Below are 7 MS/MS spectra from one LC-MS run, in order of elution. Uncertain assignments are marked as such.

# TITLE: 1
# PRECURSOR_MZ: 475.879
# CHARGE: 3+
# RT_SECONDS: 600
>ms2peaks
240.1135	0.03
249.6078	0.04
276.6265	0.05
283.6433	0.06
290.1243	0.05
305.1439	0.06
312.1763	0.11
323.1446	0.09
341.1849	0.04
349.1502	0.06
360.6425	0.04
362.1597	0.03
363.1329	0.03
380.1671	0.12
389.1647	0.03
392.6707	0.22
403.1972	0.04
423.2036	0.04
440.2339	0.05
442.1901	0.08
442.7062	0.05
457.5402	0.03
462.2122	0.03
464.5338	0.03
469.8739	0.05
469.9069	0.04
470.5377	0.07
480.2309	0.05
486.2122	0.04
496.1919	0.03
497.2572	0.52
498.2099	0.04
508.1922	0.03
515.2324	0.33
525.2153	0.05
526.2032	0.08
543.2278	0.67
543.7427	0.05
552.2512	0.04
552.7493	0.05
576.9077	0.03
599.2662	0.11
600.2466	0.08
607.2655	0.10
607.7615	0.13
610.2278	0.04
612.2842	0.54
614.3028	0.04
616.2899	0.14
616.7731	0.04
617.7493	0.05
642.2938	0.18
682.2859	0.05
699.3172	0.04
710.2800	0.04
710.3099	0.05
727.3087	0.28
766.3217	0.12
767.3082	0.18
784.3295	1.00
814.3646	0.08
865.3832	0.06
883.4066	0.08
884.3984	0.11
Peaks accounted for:
312.1763  y2
440.2339  y3
497.2572  y4
612.2842  y5
727.3087  y6
784.3295  y7
392.6707  y7²⁺
883.4066  y8
552.2512  y10²⁺
323.1446  b3
380.1671  b4
543.2278  b5
642.2938  b6
699.3172  b7
423.2036  y3-NH3
480.2309  y4-NH3
710.2800  y6-NH3
766.3217  y7-H2O
767.3082  y7-NH3
865.3832  y8-H2O
607.2655  y11-H2O²⁺
607.7615  y11-NH3²⁺
362.1597  b4-H2O
525.2153  b5-H2O
526.2032  b5-NH3
682.2859  b7-NH3
617.7493  b12-NH3²⁺
515.2324  a5
614.3028  a6
469.8739  p-H2O³⁺
349.1502  int. QGY
Peptide candidates:
* GHQGYVGDDGQHR	0.99
Share of listed intensity explained: 76% | Bond coverage: 9 of 12 | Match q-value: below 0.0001

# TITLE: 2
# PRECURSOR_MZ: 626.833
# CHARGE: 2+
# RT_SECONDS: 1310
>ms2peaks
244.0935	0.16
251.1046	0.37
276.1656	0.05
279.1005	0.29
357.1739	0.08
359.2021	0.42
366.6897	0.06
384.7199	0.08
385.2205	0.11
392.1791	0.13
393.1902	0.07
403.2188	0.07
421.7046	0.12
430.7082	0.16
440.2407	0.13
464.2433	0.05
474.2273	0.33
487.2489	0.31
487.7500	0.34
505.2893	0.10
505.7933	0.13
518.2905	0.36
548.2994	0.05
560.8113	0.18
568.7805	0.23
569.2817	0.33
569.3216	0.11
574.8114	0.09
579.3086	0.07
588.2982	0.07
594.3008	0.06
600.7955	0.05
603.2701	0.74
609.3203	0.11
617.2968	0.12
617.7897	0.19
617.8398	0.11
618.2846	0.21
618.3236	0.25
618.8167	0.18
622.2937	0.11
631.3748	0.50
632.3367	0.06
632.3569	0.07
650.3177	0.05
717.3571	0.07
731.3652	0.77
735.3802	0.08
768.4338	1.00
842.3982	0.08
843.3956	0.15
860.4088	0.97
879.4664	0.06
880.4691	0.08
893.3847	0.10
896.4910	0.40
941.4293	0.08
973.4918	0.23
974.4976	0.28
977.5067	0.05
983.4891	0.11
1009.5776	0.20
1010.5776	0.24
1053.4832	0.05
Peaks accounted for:
276.1656  y2
518.2905  y4
631.3748  y5
768.4338  y6
384.7199  y6²⁺
896.4910  y7
1009.5776  y8
505.2893  y8²⁺
569.3216  y9²⁺
244.0935  b2
357.1739  b3
622.2937  b5
735.3802  b6
977.5067  b8
879.4664  y7-NH3
440.2407  y7-NH3²⁺
560.8113  y9-NH3²⁺
717.3571  b6-H2O
594.3008  a5
618.3236  p-NH3²⁺
505.7933  y8²⁺ isotope
1010.5776  y8 isotope
Peptide candidates:
* DQLQHLEITR	0.75
* DQLQHIEITR	0.25
The I/L forms fit the peaks equally well.

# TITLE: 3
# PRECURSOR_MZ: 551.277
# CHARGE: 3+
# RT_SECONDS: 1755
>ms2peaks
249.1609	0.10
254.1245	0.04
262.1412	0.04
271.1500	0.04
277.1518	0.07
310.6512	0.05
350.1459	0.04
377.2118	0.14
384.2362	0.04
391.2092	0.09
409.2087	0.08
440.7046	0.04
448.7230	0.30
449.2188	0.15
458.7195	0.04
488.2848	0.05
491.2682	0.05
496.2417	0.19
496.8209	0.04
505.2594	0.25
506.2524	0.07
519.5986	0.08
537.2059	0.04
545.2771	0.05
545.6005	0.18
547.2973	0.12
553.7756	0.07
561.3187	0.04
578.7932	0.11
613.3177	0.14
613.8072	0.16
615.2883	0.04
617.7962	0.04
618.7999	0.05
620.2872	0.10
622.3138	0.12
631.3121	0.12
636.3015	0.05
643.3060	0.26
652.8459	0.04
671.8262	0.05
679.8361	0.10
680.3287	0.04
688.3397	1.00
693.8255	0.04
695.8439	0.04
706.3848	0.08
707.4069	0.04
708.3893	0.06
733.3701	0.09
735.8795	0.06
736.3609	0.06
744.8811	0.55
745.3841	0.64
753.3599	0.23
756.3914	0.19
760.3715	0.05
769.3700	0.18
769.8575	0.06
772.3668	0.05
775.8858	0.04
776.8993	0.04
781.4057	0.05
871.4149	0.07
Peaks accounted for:
262.1412  y2
409.2087  y3
496.2417  y4
643.3060  y5
756.3914  y6
871.4149  y7
631.3121  y10²⁺
688.3397  y11²⁺
744.8811  y12²⁺
277.1518  b2
547.2973  b4
781.4057  b6
391.2092  b6²⁺
448.7230  b7²⁺
505.2594  b8²⁺
578.7932  b9²⁺
622.3138  b10²⁺
695.8439  b11²⁺
753.3599  b12²⁺
679.8361  y11-NH3²⁺
735.8795  y12-H2O²⁺
736.3609  y12-NH3²⁺
613.3177  b10-H2O²⁺
613.8072  b10-NH3²⁺
249.1609  a2
545.2771  p-H2O³⁺
545.6005  p-NH3³⁺
271.1500  int. NR
350.1459  int. PHD
384.2362  int. LNR
745.3841  y12²⁺ isotope
Peptide candidates:
* YLNRPHDLFSFDK	0.99
Share of listed intensity explained: 73% | Bond coverage: 11 of 12 | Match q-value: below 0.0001

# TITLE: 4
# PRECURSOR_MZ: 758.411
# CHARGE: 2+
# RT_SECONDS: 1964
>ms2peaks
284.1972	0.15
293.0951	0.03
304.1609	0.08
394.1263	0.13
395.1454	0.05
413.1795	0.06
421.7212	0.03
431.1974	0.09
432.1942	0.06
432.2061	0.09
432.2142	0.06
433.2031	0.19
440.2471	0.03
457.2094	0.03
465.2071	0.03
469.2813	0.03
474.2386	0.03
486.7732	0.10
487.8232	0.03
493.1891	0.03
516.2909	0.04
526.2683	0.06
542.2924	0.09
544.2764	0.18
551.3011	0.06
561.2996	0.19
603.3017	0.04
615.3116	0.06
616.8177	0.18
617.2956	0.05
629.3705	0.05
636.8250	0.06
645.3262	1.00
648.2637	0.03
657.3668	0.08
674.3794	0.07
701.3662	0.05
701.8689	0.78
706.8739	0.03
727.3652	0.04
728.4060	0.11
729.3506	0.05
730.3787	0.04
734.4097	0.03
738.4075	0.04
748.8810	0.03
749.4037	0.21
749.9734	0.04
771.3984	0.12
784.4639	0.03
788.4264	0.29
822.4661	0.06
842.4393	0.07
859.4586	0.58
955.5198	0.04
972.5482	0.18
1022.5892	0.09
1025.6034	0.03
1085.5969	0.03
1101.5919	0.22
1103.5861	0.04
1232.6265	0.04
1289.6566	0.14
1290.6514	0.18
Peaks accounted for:
304.1609  y2
433.2031  y3
561.2996  y4
674.3794  y5
788.4264  y6
859.4586  y7
972.5482  y8
486.7732  y8²⁺
1101.5919  y9
551.3011  y9²⁺
1232.6265  y10
616.8177  y10²⁺
1289.6566  y11
645.3262  y11²⁺
701.8689  y12²⁺
284.1972  b3
544.2764  b5
657.3668  b6
728.4060  b7
842.4393  b8
955.5198  b9
771.3984  y6-NH3
421.7212  y7-NH3²⁺
542.2924  y9-H2O²⁺
636.8250  y11-NH3²⁺
526.2683  b5-H2O
629.3705  a6
749.4037  p-H2O²⁺
431.1974  int. LGME
1290.6514  y11 isotope
Peptide candidates:
* ILGMELANLKEER	0.99
Share of listed intensity explained: 78% | Bond coverage: 11 of 12 | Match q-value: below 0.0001

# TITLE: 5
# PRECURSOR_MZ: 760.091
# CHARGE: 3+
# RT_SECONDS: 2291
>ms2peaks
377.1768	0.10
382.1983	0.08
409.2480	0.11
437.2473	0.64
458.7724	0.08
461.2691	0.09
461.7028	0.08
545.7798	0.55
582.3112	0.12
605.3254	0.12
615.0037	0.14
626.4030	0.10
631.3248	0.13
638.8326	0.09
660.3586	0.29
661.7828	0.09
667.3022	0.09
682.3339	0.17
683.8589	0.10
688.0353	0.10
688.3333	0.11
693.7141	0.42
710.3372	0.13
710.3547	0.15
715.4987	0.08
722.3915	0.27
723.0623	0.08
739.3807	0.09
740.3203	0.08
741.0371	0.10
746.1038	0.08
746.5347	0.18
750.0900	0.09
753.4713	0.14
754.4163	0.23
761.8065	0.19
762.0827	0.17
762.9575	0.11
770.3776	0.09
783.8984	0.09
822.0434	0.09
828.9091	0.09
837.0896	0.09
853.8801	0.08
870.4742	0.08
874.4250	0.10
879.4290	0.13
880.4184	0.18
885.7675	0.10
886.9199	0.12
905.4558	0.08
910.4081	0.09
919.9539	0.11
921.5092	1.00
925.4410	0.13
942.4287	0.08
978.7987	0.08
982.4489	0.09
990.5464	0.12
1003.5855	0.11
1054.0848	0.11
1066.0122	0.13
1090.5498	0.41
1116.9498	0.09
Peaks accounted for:
377.1768  y3
880.4184  y7
1090.5498  y9
545.7798  y9²⁺
710.3547  y13²⁺
921.5092  y17²⁺
660.3586  y18³⁺
722.3915  y20³⁺
437.2473  b4
1003.5855  b10
754.4163  p-NH3³⁺
Peptide candidates:
* ISVHPIVLGSGKPLFENLSDR	0.90
Share of listed intensity explained: 40% | Bond coverage: 8 of 20 | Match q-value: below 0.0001

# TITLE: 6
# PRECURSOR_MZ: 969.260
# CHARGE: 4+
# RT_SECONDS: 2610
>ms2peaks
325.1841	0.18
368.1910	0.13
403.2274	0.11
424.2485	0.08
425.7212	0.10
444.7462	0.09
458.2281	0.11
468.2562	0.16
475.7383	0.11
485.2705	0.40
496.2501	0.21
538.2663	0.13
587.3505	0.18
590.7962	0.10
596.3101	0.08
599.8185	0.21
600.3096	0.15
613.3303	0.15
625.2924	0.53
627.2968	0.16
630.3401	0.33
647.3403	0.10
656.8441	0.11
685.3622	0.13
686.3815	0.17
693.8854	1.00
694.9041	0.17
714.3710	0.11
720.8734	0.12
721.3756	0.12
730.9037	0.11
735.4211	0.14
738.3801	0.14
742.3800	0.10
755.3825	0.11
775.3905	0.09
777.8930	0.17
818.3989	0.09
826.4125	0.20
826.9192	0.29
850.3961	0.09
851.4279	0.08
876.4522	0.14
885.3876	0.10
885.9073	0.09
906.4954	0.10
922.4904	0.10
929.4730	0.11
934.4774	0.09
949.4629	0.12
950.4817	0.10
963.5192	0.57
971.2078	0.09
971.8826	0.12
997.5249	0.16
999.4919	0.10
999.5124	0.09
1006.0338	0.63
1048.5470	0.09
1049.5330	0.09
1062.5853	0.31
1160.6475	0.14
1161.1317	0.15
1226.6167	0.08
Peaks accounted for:
403.2274  y4
587.3505  y6
906.4954  y9
963.5192  y10
1062.5853  y11
693.8854  y14²⁺
1006.0338  y21²⁺
1160.6475  y24²⁺
485.2705  b6
613.3303  b7
444.7462  y9-H2O²⁺
997.5249  y21-NH3²⁺
368.1910  b5-H2O
596.3101  b7-NH3
325.1841  int. PQV
496.2501  int. PGGVGQ
Peptide candidates:
* SAGVAVQQAADVTLENPVLPGGVGQEPQVVGTAFALAANK	0.90
Share of listed intensity explained: 41% | Bond coverage: 10 of 39 | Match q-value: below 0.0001

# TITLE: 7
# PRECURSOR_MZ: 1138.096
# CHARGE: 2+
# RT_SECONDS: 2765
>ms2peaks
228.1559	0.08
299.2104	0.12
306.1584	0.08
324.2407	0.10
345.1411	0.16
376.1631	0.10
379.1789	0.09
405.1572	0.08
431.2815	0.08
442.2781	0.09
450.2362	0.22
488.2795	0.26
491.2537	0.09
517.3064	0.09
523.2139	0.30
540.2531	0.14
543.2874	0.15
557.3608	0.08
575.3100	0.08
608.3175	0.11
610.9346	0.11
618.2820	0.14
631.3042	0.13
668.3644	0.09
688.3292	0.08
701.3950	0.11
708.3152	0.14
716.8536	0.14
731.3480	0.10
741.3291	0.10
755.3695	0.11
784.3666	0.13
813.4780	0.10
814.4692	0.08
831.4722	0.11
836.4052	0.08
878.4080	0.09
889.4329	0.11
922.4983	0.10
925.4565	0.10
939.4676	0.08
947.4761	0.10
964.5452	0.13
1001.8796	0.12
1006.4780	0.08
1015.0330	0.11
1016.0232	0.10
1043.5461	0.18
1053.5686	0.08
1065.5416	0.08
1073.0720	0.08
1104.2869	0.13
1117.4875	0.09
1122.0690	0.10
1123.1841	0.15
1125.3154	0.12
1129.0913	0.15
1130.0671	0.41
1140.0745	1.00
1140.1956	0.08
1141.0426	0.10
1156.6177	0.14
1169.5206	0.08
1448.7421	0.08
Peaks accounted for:
488.2795  y5
701.3950  y7
814.4692  y8
1043.5461  y10
1156.6177  y11
731.3480  b8
878.4080  b9
1006.4780  b10
1016.0232  y19-NH3²⁺
1129.0913  p-H2O²⁺
Peptide candidates:
* VAGVTESSFQLIDNINVGGQVK	0.90
Share of listed intensity explained: 15% | Bond coverage: 8 of 21 | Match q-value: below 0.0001

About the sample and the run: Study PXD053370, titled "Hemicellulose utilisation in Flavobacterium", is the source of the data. Sample: Flavobacterium sp. F52. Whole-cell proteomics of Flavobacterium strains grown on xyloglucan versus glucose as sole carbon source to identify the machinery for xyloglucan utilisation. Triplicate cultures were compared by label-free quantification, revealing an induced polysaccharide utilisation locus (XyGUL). Recorded for this sample: strain: DSM2064 (UW101); material: whole cells; medium: minimal A medium with xyloglucan. Cleaved with trypsin. Note that the instrument was Orbitrap Fusion.